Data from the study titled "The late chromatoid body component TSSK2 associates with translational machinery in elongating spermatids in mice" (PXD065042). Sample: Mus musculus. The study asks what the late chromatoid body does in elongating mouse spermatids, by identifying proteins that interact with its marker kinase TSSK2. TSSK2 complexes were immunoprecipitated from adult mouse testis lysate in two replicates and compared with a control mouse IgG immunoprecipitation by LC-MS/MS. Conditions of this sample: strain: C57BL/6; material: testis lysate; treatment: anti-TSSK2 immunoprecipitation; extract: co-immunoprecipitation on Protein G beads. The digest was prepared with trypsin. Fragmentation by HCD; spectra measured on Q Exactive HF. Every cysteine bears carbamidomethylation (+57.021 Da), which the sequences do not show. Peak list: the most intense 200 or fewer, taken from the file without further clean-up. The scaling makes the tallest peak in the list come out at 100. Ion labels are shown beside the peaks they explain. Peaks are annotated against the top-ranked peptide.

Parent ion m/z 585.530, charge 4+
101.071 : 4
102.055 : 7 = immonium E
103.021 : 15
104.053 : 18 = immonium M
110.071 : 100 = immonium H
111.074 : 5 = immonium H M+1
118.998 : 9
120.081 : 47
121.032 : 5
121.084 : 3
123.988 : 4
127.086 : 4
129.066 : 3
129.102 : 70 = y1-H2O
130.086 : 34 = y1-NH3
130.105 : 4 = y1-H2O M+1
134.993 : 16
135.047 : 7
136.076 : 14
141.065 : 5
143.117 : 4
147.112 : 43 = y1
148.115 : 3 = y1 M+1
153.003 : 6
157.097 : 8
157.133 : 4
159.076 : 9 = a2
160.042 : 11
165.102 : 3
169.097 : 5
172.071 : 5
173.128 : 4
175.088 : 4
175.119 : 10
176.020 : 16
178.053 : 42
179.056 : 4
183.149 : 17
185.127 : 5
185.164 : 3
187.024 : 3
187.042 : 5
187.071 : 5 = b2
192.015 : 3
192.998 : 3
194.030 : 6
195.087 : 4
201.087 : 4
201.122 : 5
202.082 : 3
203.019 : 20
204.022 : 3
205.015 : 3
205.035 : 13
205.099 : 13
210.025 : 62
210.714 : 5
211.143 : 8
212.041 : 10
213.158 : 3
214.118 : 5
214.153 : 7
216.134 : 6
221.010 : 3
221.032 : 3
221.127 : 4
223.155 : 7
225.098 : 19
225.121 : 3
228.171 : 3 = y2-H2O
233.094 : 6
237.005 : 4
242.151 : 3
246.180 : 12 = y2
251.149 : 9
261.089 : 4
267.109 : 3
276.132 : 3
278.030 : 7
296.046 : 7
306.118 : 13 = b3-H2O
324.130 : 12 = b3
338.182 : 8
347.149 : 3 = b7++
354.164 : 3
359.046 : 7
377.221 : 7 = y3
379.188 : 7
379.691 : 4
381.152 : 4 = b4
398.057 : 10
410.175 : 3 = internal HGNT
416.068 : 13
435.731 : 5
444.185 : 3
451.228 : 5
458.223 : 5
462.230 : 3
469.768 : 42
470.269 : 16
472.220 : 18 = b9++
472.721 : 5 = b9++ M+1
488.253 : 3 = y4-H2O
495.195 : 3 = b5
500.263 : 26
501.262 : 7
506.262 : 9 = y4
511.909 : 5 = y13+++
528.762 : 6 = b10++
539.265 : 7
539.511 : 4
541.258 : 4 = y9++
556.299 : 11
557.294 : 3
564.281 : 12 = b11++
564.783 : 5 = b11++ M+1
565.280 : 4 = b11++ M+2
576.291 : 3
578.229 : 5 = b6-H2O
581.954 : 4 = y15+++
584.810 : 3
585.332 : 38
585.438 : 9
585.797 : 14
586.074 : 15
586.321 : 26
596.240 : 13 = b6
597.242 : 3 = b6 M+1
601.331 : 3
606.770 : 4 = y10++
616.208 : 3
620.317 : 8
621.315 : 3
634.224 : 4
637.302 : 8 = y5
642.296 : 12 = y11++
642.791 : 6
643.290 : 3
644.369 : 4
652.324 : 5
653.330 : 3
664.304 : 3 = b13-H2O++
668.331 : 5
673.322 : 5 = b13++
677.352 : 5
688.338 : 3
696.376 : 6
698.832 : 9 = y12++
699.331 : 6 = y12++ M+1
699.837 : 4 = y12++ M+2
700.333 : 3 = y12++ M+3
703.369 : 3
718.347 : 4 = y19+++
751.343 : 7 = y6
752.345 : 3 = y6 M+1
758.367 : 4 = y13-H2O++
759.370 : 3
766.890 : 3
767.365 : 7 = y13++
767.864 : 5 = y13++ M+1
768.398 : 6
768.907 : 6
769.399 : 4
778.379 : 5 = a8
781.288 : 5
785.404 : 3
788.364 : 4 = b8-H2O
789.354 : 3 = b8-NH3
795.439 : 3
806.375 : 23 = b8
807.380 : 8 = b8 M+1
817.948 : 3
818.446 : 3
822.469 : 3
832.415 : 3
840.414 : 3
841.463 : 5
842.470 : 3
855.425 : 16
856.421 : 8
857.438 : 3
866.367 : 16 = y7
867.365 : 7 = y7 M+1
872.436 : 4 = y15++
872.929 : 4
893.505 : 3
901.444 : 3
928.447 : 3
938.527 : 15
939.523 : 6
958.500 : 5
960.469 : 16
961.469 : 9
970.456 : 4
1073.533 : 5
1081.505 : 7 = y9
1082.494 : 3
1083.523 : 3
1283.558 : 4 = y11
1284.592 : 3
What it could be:
1. GEHGNTPLHLAMSKDNMEMVK (99%)
Modifications: none | Elemental formula: C97H159N29O32S3 | Theoretical neutral mass: 2338.0868 Da | Backbone bonds with an ion: 19 of 20 | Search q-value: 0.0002 | Protein: 85/88 kDa calcium-independent phospholipase A2 (Pla2g6, P97819) | Species: Mus musculus | Precursor neutral mass: 2338.091 Da | Order not fixed by the main ion series: G1-E2